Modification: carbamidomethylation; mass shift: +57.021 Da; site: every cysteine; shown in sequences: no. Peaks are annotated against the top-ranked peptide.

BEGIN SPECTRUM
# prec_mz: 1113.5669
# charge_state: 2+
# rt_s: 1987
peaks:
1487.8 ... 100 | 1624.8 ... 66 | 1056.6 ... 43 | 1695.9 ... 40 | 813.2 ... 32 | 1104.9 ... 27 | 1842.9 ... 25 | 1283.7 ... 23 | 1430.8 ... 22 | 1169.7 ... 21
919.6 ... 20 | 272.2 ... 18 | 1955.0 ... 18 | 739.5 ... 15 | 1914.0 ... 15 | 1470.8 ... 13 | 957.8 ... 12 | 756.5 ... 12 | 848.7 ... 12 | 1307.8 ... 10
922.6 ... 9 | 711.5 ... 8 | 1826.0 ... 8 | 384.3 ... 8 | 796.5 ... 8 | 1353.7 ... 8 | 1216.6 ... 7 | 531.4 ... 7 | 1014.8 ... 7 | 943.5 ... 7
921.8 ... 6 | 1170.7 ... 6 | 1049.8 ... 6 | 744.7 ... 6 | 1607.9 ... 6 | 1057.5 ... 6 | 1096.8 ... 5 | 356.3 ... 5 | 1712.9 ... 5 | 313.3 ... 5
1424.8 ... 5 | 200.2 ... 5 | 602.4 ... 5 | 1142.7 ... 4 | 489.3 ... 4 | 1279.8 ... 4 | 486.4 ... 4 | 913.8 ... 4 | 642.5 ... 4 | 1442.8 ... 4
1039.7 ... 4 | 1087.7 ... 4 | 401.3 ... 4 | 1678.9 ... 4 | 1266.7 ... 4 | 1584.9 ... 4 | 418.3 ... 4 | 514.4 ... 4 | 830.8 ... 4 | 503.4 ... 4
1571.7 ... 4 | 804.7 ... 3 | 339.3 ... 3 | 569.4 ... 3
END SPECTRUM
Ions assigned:
272.2  y2
401.3  y3
514.4  y4
756.5  y6
919.6  y7
1056.6  y8
1169.7  y9
1283.7  y10
1430.8  y11
1487.8  y12
1624.8  y13
813.2  y13++
1695.9  y14
848.7  y14++
1842.9  y15
1914.0  y16
957.8  y16++
1049.8  y18++
200.2  b3
313.3  b4
531.4  b6
602.4  b7
739.5  b8
796.5  b9
943.5  b10
1057.5  b11
1170.7  b12
1307.8  b13
1470.8  b14
1584.9  b15
1712.9  b16
1826.0  b17
1955.0  b18
1266.7  y10-NH3
1607.9  y13-NH3
1678.9  y14-NH3
356.3  a5
503.4  a6
711.5  a8
1142.7  a12
1279.8  a13
1442.8  a14
1104.9  prec-H2O++
Rank 1: GAALAFAHGFNIHYNQIEPR
Certainty: secure
Mods: none
Intensity explained: 86%
Cleavages seen: 17 of 19
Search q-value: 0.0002
Residues whose order the peaks leave open: G1-A2, P19-R20

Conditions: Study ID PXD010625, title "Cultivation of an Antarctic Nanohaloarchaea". The study cultivates the Antarctic nanohaloarchaeon Candidatus Nanohaloarchaeum antarcticus and shows it depends on the haloarchaeal host Halorubrum lacusprofundi. Proteomics of an enrichment co-culture rich in the nanohaloarchaeon assessed its metabolic pathways and the very large SPEARE protein. Protein from one culture was separated by gel electrophoresis into molecular-weight slices, and each slice was analysed. Conditions of this sample: run type: fraction series; organism: Candidatus Nanohaloarchaeum antarcticus with Halorubrum lacusprofundi (enrichment co-culture); material: cells (whole cell protein extract); extract: SDS-PAGE gel slice, in-gel trypsin digest; fraction: gel slice below 52 kDa. Enzyme: trypsin. Measurements were performed with Orbitrap Fusion Lumos as the instrument. Fragment m/z values are accurate only to about 0.5.